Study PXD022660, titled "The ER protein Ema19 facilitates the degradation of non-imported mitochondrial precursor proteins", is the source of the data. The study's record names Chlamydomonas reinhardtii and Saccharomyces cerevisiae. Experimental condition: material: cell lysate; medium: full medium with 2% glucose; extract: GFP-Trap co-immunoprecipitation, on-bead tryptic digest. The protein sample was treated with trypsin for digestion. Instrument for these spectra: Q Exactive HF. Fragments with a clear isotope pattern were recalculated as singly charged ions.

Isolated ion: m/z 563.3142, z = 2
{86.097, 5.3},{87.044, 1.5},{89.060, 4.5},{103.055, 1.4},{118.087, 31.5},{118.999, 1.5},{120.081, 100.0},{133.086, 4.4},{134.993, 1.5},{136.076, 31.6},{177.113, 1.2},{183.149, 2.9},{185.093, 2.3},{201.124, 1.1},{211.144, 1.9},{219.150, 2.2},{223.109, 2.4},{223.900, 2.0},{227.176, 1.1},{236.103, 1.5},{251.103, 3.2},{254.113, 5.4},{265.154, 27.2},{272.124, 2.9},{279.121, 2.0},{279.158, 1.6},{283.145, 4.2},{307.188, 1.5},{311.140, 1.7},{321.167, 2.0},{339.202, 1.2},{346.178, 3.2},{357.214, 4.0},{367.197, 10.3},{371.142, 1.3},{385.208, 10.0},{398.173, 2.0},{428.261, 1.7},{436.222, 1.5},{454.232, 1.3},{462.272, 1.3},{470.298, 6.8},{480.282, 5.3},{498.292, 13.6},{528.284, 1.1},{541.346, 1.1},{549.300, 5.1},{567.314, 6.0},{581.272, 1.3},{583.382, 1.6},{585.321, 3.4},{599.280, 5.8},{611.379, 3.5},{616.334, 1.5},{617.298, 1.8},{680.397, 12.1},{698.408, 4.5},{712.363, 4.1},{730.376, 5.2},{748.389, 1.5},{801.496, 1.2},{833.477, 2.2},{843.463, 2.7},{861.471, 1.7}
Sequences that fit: {"LPSSLLSYFV": "99%"}
Chemical formula: C55H84N10O15; Calculated mass: 1124.6118 Da; Mass error: +1.9 ppm; Explained intensity: 80%; Backbone bonds with an ion: 7 of 9; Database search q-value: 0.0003; Protein: Zuotin (ZUO1, P32527); Location: 424-433; Taxon: Saccharomyces cerevisiae; Order not fixed by the main ion series: L1-P2
Peak assignments: 118.087 (y1), 265.154 (y2), 211.144 (b2), 385.208 (b4), 498.292 (b5), 611.379 (b6), 698.408 (b7), 861.471 (b8), 367.197 (b4-H2O), 480.282 (b5-H2O), 680.397 (b7-H2O), 843.463 (b8-H2O), 183.149 (a2), 357.214 (a4), 470.298 (a5), 583.382 (a6), 833.477 (a8), 185.093 (int(PS)), 201.124 (int(SL)), 223.109 (int(SY-CO)), 227.176 (int(LL)), 251.103 (int(SY)), 254.113 (int(PSS-H2O)), 272.124 (int(PSS)), 283.145 (int(YF-CO)), 311.140 (int(YF)), 398.173 (int(SYF)), 585.321 (int(PSSLLS)), 86.097 (imm(L/I)), 120.081 (imm(F)), 136.076 (imm(Y))